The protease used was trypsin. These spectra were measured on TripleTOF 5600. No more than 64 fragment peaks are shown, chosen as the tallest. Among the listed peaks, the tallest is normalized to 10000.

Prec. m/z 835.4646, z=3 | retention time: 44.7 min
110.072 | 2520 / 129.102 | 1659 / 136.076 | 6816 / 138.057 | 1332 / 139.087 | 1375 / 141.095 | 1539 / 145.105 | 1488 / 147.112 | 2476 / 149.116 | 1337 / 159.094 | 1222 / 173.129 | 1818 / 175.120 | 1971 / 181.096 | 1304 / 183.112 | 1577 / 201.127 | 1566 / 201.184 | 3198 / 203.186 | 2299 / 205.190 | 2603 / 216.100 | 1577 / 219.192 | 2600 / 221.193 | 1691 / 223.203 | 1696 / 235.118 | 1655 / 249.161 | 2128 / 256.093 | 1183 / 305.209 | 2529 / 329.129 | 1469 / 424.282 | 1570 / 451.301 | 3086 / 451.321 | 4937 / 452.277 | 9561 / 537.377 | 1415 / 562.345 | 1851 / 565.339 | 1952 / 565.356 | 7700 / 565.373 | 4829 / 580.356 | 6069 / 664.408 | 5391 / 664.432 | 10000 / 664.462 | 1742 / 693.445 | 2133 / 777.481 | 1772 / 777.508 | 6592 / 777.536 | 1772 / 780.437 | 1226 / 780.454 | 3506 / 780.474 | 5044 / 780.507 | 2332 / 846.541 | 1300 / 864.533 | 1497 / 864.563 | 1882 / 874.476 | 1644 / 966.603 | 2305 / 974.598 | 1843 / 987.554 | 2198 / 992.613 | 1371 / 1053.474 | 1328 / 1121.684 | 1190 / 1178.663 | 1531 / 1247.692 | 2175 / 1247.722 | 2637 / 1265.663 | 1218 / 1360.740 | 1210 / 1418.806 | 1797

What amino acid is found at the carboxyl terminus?
Lysine, symbol K.

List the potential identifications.
[iTRAQ8plex]-FIVLSQEGSLC[Carbamidomethyl]SVSIEK[iTRAQ8plex]
Posterior probability: 99%

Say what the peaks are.
m/z 305.209: intact tag
m/z 424.282: a1
m/z 451.321: y1
m/z 452.277: b1
m/z 537.377: a2
m/z 562.345: y2-H2O
m/z 565.373: b2
m/z 580.356: y2
m/z 664.432: b3
m/z 693.445: y3
m/z 777.508: b4
m/z 780.474: y4
m/z 846.541: b5-H2O
m/z 864.563: b5
m/z 974.598: b6-H2O
m/z 992.613: b6
m/z 1178.663: b8
m/z 1247.692: b9-H2O

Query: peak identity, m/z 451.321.
The signal at m/z 451.321 corresponds to y1, namely the last residue (K), charge 1+.